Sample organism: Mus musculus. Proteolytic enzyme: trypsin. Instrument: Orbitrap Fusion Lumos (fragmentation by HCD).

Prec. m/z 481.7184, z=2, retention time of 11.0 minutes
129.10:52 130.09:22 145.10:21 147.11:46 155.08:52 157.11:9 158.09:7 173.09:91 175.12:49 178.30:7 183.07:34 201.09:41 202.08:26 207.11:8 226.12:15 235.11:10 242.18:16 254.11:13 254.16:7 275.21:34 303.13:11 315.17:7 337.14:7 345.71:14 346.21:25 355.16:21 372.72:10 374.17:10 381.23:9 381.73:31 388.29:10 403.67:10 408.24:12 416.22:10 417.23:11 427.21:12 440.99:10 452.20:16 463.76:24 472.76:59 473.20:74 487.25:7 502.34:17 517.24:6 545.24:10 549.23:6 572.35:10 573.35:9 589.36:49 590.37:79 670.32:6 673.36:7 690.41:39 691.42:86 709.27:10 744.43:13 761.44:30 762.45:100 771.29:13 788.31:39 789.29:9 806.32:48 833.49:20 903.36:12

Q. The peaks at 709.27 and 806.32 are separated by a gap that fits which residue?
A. Taking the difference yields 97.05, in agreement with proline (P), residue mass 97.05.

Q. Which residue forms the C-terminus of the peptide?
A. Residue: arginine (R).

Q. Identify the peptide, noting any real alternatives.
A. RPC[+57.0215]MQDR
Certainty: very likely
Next best: -

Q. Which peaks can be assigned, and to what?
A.
157.11: y1-H2O+
158.09: y1-NH3+
175.12: y1+
254.16: b2+
337.14: b5++
403.67: y6++
473.20: parent-NH3++
545.24: b4+
709.27: y5+
771.29: b6-NH3+
788.31: b6+
789.29: y6-NH3+
806.32: y6+
Further peaks fit a co-eluting peptide: EAATSNLKK, charge 2, m/z 481.27; its peaks: y1+ 147.11, b2+ 201.09, y2+ 275.21, y4+ 502.34, y5+ 589.36, y6+ 690.41, y7+ 761.44